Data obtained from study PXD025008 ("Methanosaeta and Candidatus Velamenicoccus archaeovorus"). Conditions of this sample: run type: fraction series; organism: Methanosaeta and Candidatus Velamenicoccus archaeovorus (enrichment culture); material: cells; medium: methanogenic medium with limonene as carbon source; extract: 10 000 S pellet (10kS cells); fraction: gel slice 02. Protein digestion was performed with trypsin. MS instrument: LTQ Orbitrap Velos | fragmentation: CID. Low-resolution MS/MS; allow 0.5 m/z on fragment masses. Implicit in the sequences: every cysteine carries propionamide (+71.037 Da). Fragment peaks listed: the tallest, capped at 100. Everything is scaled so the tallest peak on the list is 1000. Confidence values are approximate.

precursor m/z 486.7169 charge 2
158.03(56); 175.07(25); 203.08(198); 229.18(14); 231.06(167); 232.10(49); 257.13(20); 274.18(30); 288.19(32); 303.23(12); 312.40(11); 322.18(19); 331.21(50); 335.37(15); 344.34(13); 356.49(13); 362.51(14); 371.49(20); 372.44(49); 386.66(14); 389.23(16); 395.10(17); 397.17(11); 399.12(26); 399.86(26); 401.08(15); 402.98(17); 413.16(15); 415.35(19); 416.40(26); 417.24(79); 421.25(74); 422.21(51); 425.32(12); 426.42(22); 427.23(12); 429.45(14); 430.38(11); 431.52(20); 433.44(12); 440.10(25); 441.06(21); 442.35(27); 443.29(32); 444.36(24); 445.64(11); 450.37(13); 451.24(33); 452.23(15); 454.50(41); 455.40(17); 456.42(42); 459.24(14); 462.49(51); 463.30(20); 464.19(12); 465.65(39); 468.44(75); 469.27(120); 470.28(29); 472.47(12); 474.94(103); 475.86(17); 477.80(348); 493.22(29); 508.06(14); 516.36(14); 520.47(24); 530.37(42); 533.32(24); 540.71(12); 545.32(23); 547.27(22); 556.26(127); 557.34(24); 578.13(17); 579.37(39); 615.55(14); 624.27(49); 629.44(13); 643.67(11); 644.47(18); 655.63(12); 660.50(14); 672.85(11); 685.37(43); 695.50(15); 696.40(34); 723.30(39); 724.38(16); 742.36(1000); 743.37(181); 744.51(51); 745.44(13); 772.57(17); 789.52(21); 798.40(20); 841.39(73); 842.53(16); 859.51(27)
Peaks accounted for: y1 at 175.07 | y3 at 469.27 | y4 at 556.26 | y5 at 685.37 | y6 at 742.36 | y7 at 841.39 | y7^2+ at 421.25 | b2 at 231.06 | b3 at 288.19 | b4 at 417.24 | b7 at 798.40 | y3-H2O at 451.24 | b4-H2O at 399.12 | a2 at 203.08 | precursor-H2O^2+ at 477.80 | y3 iso1 at 470.28 | y4 iso1 at 557.34 | y6 iso1 at 743.37 | y7 iso1 at 842.53
Hits:
1. MVGESM[Oxidation]FR | 99%
Theoretical neutral mass: 971.4205 Da
Error: -1.3 ppm
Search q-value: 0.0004
Neutral mass: 971.419 Da